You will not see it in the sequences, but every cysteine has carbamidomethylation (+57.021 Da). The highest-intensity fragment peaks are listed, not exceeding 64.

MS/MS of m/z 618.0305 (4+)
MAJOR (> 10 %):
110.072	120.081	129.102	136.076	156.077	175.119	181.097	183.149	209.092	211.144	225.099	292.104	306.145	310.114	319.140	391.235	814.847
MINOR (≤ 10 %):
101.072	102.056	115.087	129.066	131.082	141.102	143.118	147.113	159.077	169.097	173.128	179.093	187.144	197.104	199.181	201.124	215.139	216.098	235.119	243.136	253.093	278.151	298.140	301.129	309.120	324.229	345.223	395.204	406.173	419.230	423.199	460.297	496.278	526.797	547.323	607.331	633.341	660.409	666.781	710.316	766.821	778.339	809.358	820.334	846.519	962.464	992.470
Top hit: [Gln->pyro-Glu]-QPPLLGDHPAEYGGPHGGYHSHY (90%)
Theoretical neutral mass: 2468.0934 Da
Precursor error: -0.2 ppm
Bonds covered: 7 of 22
Protein: Heterogeneous nuclear ribonucleoprotein L (HNRNPL, P14866)
Protein positions: 306-328
Order not fixed by the main ion series: Q1-P2, L5-H8, P9-H16, G17-H20, H22-Y23
What each peak is:
m/z 319.140: y2
m/z 406.173: y3
m/z 820.334: y7
m/z 814.847: y15++
m/z 209.092: b2
m/z 306.145: b3
m/z 419.230: b4
m/z 301.129: y2-H2O
m/z 181.097: a2
m/z 278.151: a3
m/z 391.235: a4
m/z 141.102: int PA-CO
m/z 169.097: int PA
m/z 183.149: int PL-CO
m/z 197.104: int HS-CO
m/z 211.144: int PL
m/z 225.099: int HS
m/z 235.119: int HP
m/z 253.093: int DH
m/z 298.140: int PAE
m/z 310.114: int GDH
m/z 324.229: int PLL
m/z 423.199: int LGDH
m/z 496.278: int PLLGD
m/z 101.072: Q immonium
m/z 102.056: E immonium
m/z 110.072: H immonium
m/z 136.076: Y immonium

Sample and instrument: Sample species: Homo sapiens. Experimental condition: material: peripheral blood mononuclear cells; treatment: inflammatory stimulation plus dexamethasone; extract: nuclear proteins; method: Q Exactive LC-MS/MS. Tandem mass spectra were obtained by HCD.